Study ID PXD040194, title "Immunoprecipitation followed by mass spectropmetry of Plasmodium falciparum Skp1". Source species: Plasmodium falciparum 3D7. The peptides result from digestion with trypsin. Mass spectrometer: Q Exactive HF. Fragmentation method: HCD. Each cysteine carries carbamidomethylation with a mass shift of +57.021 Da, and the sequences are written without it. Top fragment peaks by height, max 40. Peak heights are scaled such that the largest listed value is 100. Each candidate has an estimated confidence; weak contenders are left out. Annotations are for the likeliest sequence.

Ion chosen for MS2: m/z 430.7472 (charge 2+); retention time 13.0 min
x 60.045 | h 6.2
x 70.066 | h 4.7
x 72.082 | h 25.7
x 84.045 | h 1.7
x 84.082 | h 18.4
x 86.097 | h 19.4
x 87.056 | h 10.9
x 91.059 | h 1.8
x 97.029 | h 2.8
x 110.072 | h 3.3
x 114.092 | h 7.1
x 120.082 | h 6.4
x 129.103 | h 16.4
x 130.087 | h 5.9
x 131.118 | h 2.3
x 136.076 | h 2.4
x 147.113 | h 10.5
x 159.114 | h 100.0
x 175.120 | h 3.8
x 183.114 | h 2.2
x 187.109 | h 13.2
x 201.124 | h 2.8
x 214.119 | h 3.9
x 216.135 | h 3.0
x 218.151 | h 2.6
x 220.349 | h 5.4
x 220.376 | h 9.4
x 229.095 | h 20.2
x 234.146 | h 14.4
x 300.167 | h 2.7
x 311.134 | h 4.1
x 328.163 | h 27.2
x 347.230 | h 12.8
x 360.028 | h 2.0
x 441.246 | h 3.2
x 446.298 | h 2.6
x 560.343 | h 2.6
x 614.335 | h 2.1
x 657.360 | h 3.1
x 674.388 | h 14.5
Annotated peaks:
- 147.113: y1 +K
- 234.146: y2 +S
- 347.230: y3 +I
- 446.298: y4 +V
- 560.343: y5 +N
- 674.388: y6 +N
- 187.109: b2 +SV
- 129.103: y1-H2O
- 130.087: y1-NH3
- 216.135: y2-H2O
- 657.360: y6-NH3
- 60.045: a1
- 159.114: a2
- 183.114: int(IS-H2O)
- 201.124: int(IS)
- 214.119: int(VN)
- 229.095: int(NN)
- 328.163: int(VNN)
- 441.246: int(NNVI)
- 72.082: imm(V)
- 84.082: imm(K-NH3)
- 86.097: imm(L/I)
- 87.056: imm(N)
Call: SVNNVISK (0.99)
Monoisotopic mass: 859.4763 Da
Source protein: Rhoptry-associated protein 2 (PF3D7_0501600, Q8I484)
Position in protein: 242-249
Observed mass: 859.480 Da